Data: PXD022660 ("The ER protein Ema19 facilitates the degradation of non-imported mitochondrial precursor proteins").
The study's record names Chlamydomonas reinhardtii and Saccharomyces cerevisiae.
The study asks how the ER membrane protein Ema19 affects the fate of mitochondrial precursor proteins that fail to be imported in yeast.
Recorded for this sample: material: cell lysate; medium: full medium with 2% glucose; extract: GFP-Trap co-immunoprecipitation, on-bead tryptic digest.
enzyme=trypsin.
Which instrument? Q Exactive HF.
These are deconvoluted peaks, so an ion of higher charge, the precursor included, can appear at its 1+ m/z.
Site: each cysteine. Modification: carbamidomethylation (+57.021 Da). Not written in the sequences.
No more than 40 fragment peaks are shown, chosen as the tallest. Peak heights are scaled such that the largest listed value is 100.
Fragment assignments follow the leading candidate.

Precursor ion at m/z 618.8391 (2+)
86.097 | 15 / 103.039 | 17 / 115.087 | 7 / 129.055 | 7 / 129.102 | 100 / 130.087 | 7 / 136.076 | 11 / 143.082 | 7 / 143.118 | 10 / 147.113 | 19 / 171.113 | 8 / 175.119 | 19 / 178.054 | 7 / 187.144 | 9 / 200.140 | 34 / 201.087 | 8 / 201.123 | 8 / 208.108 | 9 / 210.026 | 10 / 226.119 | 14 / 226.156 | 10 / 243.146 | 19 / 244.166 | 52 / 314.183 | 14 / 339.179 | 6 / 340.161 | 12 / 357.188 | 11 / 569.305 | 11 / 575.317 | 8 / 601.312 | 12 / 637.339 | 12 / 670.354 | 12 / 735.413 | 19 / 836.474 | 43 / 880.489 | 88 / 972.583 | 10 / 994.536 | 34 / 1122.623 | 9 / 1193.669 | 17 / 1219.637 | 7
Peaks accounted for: 86.097: immonium L/I, 129.102: y1-H2O, 130.087: y1-NH3, 147.113: y1, 226.119: b2-NH3, 226.156: y2-H2O, 243.146: b2, 244.166: y2, 339.179: b3-H2O, 340.161: b3-NH3, 357.188: b3, 569.305: y5, 670.354: y6, 880.489: y8, 994.536: y9, 1122.623: y10
Best match: (carb)-AKNPLTHSTPK (prob. 80%); alternatively other (prob. 20%)
Observed mass: 1235.664 Da